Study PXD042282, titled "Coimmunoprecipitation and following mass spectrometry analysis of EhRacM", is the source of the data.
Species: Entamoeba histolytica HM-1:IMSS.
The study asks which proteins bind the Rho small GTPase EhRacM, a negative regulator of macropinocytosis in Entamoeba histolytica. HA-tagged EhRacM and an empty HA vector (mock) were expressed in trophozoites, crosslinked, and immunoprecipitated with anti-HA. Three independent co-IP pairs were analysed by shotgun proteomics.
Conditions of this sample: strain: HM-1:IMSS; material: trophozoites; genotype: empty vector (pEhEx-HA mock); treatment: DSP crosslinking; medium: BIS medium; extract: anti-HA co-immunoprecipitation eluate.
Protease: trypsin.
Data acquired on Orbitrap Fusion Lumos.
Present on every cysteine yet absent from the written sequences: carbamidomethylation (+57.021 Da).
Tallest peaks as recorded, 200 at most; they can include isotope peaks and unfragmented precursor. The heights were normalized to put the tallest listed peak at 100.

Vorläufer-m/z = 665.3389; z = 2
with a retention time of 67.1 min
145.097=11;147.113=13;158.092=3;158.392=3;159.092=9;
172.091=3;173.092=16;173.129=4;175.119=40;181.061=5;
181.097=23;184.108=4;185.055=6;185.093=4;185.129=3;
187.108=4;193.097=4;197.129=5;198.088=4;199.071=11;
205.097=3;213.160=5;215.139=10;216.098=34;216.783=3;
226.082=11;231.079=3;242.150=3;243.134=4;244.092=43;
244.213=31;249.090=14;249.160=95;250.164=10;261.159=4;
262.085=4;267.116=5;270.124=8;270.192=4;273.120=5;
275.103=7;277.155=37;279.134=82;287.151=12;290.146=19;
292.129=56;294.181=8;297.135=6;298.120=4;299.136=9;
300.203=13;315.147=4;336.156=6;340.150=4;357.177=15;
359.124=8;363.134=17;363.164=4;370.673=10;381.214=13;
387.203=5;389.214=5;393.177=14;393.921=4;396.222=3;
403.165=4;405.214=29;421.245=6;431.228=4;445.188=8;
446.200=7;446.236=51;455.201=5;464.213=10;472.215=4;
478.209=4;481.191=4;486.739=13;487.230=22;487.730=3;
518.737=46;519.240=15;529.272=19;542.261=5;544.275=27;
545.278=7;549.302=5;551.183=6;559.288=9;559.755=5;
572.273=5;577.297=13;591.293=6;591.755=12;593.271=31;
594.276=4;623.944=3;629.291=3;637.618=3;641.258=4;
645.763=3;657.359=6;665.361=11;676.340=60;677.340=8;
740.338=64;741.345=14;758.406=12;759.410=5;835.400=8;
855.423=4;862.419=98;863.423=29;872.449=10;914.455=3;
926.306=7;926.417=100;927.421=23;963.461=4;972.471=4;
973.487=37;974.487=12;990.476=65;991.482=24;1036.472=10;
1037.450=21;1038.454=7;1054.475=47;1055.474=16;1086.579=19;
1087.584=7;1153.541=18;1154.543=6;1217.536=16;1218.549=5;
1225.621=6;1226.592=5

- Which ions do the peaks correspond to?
  147.11 (y1), 216.10 (a2), 226.08 (b2-H2O), 244.09 (b2), 277.16 (y2-NH3), 294.18 (y2), 340.15 (b3-NH3), 357.18 (b3), 381.21 (y3), 544.28 (y4), 545.28 (y4 13C), 572.27 (b5), 657.36 (y5), 758.41 (y6), 759.41 (y6 13C), 855.42 (y7-NH3), 872.45 (y7), 973.49 (y8), 974.49 (y8 13C), 1086.58 (y9), 1087.58 (y9 13C)

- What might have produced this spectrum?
  NELTNTIYSFK
Match confidence: firm
Other contenders: none
Probable second peptide in the scan: IYQWFM[Oxidation]GVDR (2+), giving 175.12 (y1), 290.15 (y2), 389.21 (y3), 405.21 (b3), 446.24 (y4), 591.29 (b4), 593.27 (y5), 740.34 (y6), 926.42 (y7), 1054.48 (y8), 1217.54 (y9)